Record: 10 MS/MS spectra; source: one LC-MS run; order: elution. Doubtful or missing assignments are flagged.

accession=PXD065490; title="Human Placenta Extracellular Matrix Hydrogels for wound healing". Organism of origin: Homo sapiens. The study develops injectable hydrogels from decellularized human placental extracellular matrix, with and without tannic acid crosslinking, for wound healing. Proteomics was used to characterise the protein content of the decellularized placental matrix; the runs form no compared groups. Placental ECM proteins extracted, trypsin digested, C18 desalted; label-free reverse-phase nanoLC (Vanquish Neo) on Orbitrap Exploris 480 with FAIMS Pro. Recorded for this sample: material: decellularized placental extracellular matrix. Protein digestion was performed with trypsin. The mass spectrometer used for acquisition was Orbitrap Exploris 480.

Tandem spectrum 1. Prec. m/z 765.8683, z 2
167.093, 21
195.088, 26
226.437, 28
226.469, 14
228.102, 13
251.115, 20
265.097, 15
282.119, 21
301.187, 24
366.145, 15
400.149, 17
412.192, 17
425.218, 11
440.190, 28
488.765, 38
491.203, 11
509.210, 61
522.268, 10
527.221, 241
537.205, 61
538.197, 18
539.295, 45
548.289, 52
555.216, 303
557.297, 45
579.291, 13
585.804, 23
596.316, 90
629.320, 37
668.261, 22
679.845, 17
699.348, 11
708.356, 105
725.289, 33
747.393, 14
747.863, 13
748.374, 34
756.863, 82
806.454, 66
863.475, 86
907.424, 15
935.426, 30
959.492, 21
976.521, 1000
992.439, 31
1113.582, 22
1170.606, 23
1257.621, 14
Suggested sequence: SEGQHENFLNISR
Reliability: 60%
Alternative assignments: something unlisted (confidence 40%)
Measured neutral mass: 1529.722 Da
Assigned peaks:
629.320 y10^2+
668.261 b6
756.863 parent-18^2+
863.475 y7
1257.621 y10

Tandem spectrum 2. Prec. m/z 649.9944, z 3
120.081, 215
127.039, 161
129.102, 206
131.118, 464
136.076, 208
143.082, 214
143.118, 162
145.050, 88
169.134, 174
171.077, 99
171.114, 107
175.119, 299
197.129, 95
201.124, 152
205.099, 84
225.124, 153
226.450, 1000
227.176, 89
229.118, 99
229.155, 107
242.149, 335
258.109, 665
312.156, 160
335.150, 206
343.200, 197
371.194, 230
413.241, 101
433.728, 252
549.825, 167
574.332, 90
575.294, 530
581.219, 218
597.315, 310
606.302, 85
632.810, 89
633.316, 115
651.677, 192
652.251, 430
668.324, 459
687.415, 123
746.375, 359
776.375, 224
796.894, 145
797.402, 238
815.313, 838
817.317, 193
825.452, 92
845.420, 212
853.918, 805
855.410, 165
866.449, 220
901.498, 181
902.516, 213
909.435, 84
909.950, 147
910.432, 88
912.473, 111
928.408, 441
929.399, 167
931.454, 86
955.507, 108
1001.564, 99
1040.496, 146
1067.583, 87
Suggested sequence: LQNTGVADGYPVRLEC(cam)R
Reliability: 99%
Chemical formula: C82H134N26O27S
Measured neutral mass: 1946.961 Da
Residues the ladder does not order: L1-Q2, G5-V6, G9-E15
Assigned peaks:
136.076 Y immonium
175.119 y1
225.124 b2-17
242.149 b2
335.150 y2
575.294 y9^2+
632.810 y10^2+
633.316 y10^2+ M+1
668.324 y11^2+
746.375 y13^2+
796.894 y14^2+
797.402 y14^2+ M+1
853.918 y15^2+
909.435 y16-17^2+
912.473 y7-17

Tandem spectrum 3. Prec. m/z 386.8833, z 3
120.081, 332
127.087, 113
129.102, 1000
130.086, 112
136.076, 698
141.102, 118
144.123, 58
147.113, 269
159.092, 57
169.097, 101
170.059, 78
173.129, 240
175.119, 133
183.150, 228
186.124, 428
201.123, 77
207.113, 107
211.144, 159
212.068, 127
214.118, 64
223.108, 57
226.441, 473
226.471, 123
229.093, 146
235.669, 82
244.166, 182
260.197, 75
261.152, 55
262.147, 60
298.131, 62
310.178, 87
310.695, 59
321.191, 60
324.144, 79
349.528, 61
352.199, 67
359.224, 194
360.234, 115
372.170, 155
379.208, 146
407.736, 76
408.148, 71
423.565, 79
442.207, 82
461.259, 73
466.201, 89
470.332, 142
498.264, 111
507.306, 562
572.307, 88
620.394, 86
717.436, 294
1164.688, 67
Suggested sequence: NVNNPIFGRK
Reliability: 99%
Chemical formula: C51H83N17O14
Measured neutral mass: 1157.628 Da
Residues the ladder does not order: N1-V2, G8-R9
Assigned peaks:
120.081 F immonium
129.102 y1-18
130.086 y1-17
147.113 y1
186.124 a2
214.118 b2
310.695 y5^2+
359.224 y6^2+
360.234 y3
407.736 y7-17^2+
442.207 b4
498.264 b9-17^2+
507.306 y4
620.394 y5
717.436 y6

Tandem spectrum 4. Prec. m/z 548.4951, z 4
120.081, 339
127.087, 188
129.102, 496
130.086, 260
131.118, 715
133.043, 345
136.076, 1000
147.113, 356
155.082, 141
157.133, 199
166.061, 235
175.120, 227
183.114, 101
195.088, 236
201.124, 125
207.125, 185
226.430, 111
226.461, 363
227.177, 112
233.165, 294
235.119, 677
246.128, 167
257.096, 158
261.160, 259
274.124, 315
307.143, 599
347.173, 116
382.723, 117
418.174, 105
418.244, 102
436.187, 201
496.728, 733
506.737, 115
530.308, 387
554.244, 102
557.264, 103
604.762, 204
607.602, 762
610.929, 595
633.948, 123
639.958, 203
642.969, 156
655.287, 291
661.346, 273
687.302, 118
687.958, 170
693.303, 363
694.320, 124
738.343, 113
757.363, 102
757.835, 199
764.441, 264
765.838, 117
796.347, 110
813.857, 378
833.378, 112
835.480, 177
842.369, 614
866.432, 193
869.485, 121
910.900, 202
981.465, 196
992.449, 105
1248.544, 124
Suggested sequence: IC(cam)PHGPGYTTDGRDIDEC(cam)K
Reliability: 99%
Chemical formula: C90H139N27O33S2
Measured neutral mass: 2189.951 Da
Residues the ladder does not order: P6-Y8, G12-D16
Assigned peaks:
127.087 int. GP-28
129.102 y1-18
130.086 y1-17
133.043 C(cam) immonium
136.076 Y immonium
147.113 y1
155.082 int. GP
195.088 int. HG
207.125 int. PH-28
235.119 int. PH
246.128 a2
274.124 b2
307.143 y2
418.174 y3-18
436.187 y3
496.728 y8^2+
554.244 y9^2+
604.762 y10^2+
607.602 y16^3+
639.958 y17^3+
655.287 y11^2+
693.303 y18^3+
813.857 y14^2+
833.378 y15-18^2+
842.369 y15^2+
910.900 y16^2+
992.449 y8

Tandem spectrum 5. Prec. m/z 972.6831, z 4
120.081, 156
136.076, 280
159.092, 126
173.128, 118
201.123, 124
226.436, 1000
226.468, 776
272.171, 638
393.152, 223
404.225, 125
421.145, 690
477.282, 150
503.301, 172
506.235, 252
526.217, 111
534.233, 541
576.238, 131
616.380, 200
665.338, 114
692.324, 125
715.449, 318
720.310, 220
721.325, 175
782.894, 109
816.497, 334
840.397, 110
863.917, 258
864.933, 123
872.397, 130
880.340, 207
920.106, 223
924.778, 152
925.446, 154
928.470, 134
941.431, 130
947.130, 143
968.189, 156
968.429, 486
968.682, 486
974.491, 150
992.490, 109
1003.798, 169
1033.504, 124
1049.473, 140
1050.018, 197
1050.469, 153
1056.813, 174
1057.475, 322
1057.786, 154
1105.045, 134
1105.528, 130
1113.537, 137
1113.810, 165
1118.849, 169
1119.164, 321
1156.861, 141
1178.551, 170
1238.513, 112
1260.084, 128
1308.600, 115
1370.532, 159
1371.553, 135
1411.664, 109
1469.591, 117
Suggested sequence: (pyro)-QDGHLWC(cam)STTSNYEQDQKYSFC(cam)TDHTVLVQTR
Reliability: 90%
Chemical formula: C166H243N47O58S2
Measured neutral mass: 3886.703 Da
Residues the ladder does not order: Q1-H4, S8-N12, Y13-E14, Q15-K18, Y19-F21, C22-D24, Q30-T31
Assigned peaks:
120.081 F immonium
136.076 Y immonium
159.092 W immonium
393.152 a4
404.225 y3
421.145 b4
477.282 y8^2+
503.301 y4
506.235 a5
534.233 b5
576.238 b10-18^2+
616.380 y5
665.338 y11^2+
715.449 y6
720.310 b6
816.497 y7
863.917 y14^2+
880.340 b7
968.189 parent-18^4+
968.429 parent-17^4+
968.682 parent-17^4+ M+1
1056.813 y26^3+
1113.537 y18^2+
1118.849 y27^3+
1238.513 b31^3+
1370.532 b12

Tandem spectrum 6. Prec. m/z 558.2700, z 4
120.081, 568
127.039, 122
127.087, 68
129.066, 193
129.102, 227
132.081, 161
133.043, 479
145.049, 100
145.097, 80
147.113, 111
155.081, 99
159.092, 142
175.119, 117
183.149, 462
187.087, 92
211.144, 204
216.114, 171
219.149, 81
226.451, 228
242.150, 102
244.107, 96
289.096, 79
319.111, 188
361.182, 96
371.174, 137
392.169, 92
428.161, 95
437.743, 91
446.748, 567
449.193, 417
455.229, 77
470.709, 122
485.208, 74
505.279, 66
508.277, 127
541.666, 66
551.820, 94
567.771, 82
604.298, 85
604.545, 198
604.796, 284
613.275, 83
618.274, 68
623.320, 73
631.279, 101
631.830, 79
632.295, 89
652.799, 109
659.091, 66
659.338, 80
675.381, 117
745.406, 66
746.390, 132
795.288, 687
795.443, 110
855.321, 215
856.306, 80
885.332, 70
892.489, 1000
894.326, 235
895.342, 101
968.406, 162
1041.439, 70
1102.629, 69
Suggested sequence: GWGHQC(cam)ELC(cam)PLPGTAQYKK
Reliability: 90%
Chemical formula: C98H148N28O28S2
Measured neutral mass: 2229.051 Da
Residues the ladder does not order: G1-W2, G3-E7, P10-L11, G13-K18
Assigned peaks:
129.102 y1-18
133.043 C(cam) immonium
147.113 y1
159.092 W immonium
216.114 a2
244.107 b2
371.174 int. LC(cam)P
428.161 b7^2+
437.743 y8-18^2+
446.748 y8^2+
551.820 y10^2+
623.320 y11-17^2+
631.830 y11^2+
795.443 y7
855.321 b7
892.489 y8
968.406 b8
1102.629 y10

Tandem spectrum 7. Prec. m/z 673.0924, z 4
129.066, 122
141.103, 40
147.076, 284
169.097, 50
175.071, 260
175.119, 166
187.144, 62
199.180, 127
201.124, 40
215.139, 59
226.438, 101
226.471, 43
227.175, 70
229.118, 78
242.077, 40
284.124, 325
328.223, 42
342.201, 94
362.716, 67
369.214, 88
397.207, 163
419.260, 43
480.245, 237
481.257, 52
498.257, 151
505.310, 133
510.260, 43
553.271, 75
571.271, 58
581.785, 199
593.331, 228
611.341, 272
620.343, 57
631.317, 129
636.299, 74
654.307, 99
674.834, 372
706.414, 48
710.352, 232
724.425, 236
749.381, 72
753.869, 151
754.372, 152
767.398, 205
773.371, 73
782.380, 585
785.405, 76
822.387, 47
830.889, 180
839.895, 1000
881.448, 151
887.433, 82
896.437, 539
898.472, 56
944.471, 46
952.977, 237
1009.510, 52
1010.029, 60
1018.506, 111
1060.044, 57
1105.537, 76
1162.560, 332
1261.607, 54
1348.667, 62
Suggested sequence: (pyro)-QSLSQAGEQIHVSLPLSQQVANESR
Reliability: 90%
Chemical formula: C113H185N35O41
Measured neutral mass: 2688.340 Da
Residues the ladder does not order: Q1-Q9, I10-H11, L14-L16, S17-S24
Assigned peaks:
175.119 y1
581.785 b11^2+
593.331 y16^3+
631.317 b12^2+
674.834 b13^2+
785.405 y7-18
1009.510 y18-17^2+
1018.506 y9
1162.560 b11
1261.607 b12
1348.667 b13

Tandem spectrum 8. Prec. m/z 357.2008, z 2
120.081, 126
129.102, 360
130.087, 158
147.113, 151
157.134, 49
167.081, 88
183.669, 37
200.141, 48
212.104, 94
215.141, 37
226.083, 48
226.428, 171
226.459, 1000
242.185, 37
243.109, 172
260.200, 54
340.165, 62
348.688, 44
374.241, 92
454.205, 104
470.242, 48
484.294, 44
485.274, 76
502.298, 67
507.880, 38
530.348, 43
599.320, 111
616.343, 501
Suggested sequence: PGGAGNIK
Reliability: 80%
Alternative assignments: GANPNIK (confidence 15%)
Another sequence also explains some of the peaks.
Measured neutral mass: 712.387 Da
Assigned peaks under the best match:
129.102 y1-18
130.087 y1-17
147.113 y1
212.104 b3
242.185 y2-18
243.109 int. AGN
260.200 y2
340.165 b5
348.688 parent-17^2+
374.241 y3
454.205 b6
485.274 y5-17
502.298 y5
599.320 y7-17
616.343 y7

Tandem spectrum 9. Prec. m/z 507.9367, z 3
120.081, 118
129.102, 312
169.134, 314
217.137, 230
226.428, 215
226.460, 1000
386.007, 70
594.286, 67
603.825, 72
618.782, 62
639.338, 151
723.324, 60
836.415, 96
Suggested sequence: IMALEKLEDAFNK
Reliability: 90%
Chemical formula: C68H112N16O21S
Measured neutral mass: 1520.788 Da
Residues the ladder does not order: I1-M2, L4-K6, D9-K13
Assigned peaks:
120.081 F immonium
129.102 y1-18
217.137 a2
594.286 y5
603.825 y10^2+
639.338 y11^2+
723.324 y6
836.415 y7

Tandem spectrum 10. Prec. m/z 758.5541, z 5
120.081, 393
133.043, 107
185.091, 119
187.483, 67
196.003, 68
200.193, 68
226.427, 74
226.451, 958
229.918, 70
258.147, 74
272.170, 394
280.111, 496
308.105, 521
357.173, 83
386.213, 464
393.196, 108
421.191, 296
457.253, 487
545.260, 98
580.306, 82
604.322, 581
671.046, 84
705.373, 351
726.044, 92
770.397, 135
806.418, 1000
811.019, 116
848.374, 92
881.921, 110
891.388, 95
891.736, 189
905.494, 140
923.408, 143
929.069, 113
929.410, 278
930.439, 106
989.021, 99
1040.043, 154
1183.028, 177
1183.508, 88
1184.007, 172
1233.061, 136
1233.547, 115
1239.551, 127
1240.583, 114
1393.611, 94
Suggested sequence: C(cam)FIC(cam)NSQDPYHETLNPDSHLIENVVTTFAPNR
Reliability: 90%
Chemical formula: C164H246N46O54S2
Measured neutral mass: 3787.734 Da
Residues the ladder does not order: C1-F2, C4-N23, P30-R32
Assigned peaks:
120.081 F immonium
133.043 a1
280.111 a2
308.105 b2
386.213 y3
393.196 a3
421.191 b3
457.253 y4
604.322 y5
705.373 y6
806.418 y7
905.494 y8
929.069 b23^3+
929.410 b23^3+ M+1